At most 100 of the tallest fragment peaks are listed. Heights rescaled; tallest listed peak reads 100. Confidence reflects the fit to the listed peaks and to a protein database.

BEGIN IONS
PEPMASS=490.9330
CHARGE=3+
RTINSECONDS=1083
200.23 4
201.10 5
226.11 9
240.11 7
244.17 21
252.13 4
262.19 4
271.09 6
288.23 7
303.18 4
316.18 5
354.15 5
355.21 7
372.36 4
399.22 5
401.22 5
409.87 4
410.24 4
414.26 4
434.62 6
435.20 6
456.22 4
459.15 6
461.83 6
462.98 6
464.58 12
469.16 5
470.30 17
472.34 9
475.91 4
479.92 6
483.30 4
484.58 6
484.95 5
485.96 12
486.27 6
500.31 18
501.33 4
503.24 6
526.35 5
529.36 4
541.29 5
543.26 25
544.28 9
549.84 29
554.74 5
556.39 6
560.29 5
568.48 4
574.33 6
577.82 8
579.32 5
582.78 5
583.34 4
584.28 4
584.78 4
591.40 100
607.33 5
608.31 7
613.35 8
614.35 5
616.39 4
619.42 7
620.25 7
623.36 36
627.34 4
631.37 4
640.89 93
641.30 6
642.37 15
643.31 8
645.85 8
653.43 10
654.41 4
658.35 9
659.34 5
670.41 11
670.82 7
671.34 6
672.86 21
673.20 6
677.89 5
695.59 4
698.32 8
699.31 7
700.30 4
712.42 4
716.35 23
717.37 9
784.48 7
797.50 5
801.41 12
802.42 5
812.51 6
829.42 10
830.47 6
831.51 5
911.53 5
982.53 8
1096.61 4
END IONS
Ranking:
* MNGRTVGIVGNQPK: secure
Modified residues: none
Theoretical neutral mass: 1469.7773 Da
Backbone bonds with an ion: 11 of 13
Source protein: Propionyl-CoA carboxylase beta chain, mitochondrial (PCCB, P05166)
Organism: Homo sapiens
Identified fragments: 543.26 = y5+, 716.35 = b7+, 244.17 = y2+, 642.37 = y6+, 464.58 = b9++, 670.41 = y13++, 829.42 = b8+, 226.11 = y2-H2O+, 717.37 = b7+ isotope, 544.28 = y5+ isotope, 613.35 = y12++, 643.31 = y6+ isotope, 698.32 = b7-H2O+, 355.21 = y3-NH3+, 641.30 = b6-H2O+, 486.27 = y4+, 830.47 = b8+ isotope, 812.51 = y8+, 459.15 = b4+, 560.29 = b5+, 911.53 = y9+, 303.18 = b3+

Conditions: The sample analysed here came from Homo sapiens. Streptavidin-agarose affinity purification of biotinylated proteins from one 15 cm dish; on-bead tryptic digestion; LC-MS/MS on LTQ Orbitrap with 45 or 60 min gradients; MaxQuant analysis. The sample: strain: HEK293A; material: cells; genotype: co-transfected NTD-RRP1B and CTD-PP1g split TurboID; treatment: biotin labeling; time: 4 h biotin labeling; extract: streptavidin affinity purification, on-bead digestion. Proteins were proteolysed with trypsin. Mass spectrometer LTQ Orbitrap, fragmentation HCD. Low-resolution MS/MS; allow 0.5 m/z on fragment masses.